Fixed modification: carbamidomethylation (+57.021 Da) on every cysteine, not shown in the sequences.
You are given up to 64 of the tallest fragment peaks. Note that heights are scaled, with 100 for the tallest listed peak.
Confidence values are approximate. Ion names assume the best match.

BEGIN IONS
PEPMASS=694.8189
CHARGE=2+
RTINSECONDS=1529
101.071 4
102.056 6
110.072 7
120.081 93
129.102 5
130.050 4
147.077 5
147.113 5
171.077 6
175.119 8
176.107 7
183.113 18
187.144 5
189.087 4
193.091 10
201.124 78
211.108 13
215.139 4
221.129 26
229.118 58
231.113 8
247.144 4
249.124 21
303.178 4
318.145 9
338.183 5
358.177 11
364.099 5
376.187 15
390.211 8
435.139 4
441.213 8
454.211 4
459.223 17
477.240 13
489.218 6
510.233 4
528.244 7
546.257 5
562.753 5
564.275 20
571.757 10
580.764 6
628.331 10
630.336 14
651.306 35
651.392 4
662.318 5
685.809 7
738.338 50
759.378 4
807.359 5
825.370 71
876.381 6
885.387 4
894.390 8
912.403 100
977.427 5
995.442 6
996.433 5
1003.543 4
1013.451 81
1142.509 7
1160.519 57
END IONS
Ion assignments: y_1 +Q 147.077, y_2 +R 303.178, y_3 +S 390.211, y_10 1013.451, y_11 +F 1160.519, y_11(2+) 580.764, b_2 +EV 229.118, b_3 +F 376.187, b_4 +T 477.240, b_5 +S 564.275, b_6 +S 651.306, b_7 +S 738.338, b_8 +S 825.370, b_9 +S 912.403, y_1-NH3 130.050, y_10-H2O 995.442, y_10-NH3 996.433, y_11-H2O 1142.509, y_11-H2O(2+) 571.757, b_2-H2O 211.108, b_3-H2O 358.177, b_4-H2O 459.223, b_5-H2O 546.257, b_8-H2O 807.359, b_9-H2O 894.390, a_1 102.056, a_2 201.124, parent-H2O(2+) 685.809, int. TS-H2O 171.077, int. TS 189.087, int. FT-CO 221.129, int. FT-H2O 231.113, int. VF 247.144, int. FT 249.124, imm(Q) 101.071, imm(F) 120.081
Shortlist: {"EVFTSSSSSSSRQ": "99%"}
Modifications: none | Calculated monoisotopic mass: 1387.6216 Da | Share of listed intensity explained: 83% | Protein match: Keratin, type I cytoskeletal 16 (KRT16, P08779) | Location: 442-454 | Protein's organism: Homo sapiens | Measured neutral mass: 1387.623 Da | Order not fixed by the main ion series: E1-V2

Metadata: The sample derives from Homo sapiens. Sample conditions: material: saliva; clinical group: healthy; fraction: 4. Fragmentation method: HCD.